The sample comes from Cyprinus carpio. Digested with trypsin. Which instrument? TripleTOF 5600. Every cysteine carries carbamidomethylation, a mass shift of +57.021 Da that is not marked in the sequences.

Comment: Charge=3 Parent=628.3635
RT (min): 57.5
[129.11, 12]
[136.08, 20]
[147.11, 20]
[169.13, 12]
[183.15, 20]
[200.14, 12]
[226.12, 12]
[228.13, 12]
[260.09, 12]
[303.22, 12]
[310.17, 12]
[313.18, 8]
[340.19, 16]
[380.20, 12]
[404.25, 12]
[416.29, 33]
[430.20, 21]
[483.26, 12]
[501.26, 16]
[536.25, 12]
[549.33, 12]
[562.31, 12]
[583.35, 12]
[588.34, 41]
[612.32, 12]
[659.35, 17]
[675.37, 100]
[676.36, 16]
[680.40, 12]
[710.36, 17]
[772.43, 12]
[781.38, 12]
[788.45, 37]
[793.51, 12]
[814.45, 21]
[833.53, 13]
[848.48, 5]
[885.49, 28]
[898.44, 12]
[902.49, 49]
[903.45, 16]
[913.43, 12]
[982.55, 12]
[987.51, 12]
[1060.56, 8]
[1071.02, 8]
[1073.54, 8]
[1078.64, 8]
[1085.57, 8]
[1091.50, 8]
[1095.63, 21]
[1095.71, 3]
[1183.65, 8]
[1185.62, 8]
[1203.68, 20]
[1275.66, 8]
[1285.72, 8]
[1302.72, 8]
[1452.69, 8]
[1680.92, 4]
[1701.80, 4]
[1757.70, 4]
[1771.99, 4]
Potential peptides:
* IPLEKVSTLNISGDVAVK: very high, 98%
Theoretical neutral mass: 1882.0775 Da
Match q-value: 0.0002
Observed mass: 1882.069 Da
Residues the ladder does not order: P2-K5, S7-L9, G13-D14, V15-V17
Peak identities: 147.11 (y1+), 416.29 (y4+), 588.34 (y6+), 675.37 (y7+), 788.45 (y8+), 902.49 (y9+), 1203.68 (y12+), 1302.72 (y13+), 885.49 (y17++), 1095.63 (b10+), 1285.72 (y13-NH3+), 183.15 (a2+), 260.09 (int(SGD)), 340.19 (int(PLE))